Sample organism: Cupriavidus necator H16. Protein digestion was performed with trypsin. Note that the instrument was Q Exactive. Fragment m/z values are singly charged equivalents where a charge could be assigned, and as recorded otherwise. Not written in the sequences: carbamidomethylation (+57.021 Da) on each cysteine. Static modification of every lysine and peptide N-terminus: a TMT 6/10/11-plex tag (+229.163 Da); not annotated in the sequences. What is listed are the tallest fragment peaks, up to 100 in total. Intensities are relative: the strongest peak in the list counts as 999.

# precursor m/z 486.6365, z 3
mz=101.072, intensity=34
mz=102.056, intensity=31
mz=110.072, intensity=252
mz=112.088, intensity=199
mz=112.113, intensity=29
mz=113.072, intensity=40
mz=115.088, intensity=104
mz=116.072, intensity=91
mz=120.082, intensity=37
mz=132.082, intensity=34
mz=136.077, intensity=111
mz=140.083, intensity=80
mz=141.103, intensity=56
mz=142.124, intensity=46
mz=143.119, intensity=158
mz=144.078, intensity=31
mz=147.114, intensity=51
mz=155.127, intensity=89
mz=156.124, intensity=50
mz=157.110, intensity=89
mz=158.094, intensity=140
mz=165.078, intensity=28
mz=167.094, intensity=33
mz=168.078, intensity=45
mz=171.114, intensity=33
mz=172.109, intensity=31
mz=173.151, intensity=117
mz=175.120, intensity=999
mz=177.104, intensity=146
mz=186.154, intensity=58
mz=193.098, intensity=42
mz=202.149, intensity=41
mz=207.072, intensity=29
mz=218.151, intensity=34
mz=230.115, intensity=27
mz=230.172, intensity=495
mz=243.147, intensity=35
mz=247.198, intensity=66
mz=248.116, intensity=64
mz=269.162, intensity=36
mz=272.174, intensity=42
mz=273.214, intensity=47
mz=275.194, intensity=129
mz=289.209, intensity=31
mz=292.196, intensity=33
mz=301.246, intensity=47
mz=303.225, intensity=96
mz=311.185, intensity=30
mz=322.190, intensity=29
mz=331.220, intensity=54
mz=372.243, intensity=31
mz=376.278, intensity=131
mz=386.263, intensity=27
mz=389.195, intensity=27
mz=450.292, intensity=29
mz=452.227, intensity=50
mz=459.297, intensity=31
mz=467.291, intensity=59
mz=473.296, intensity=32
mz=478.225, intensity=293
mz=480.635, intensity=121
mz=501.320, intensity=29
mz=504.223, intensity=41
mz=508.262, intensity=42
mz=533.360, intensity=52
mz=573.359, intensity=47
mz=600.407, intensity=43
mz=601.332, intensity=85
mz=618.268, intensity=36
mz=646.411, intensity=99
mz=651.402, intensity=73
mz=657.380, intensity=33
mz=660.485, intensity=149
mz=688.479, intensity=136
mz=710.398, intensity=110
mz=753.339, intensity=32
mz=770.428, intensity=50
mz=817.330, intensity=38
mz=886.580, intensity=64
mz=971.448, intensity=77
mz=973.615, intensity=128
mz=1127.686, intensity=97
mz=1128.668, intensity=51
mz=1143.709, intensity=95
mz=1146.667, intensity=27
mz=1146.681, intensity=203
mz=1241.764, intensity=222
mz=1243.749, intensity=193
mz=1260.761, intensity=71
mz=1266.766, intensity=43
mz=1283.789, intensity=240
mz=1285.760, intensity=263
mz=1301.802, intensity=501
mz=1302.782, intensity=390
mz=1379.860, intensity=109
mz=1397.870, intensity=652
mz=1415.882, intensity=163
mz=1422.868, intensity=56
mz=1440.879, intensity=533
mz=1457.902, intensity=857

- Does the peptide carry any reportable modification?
  No, nothing to report.

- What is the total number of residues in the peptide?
  The peptide has 9 residues.

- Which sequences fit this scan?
  TKPTSPGRR (confidence 0.98)

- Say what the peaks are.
  175.120 (y1+), 770.428 (y7+), 331.220 (b1+), 688.479 (b2+), 886.580 (b4+), 973.615 (b5+), 1127.686 (b7+), 1283.789 (b8+), 157.110 (y1-H2O+), 158.094 (y1-NH3+), 1266.766 (b8-NH3+), 303.225 (a1+), 660.485 (a2+), 480.635 (p-H2O+++), 1457.902 (p+), 311.185 (internal PGR), 112.088 (Imm-R-NH3), 230.172 (tag ion)

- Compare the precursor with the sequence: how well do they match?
  The theoretical value, m/z 486.6366, yields a relative error of -0.2 ppm.

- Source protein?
  Large ribosomal subunit protein uL2 (rplB, Q0K622), residues 6 to 14.

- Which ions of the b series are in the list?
  b1, b2, b4, b5, b7 and b8.

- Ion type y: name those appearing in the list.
  y1 and y7.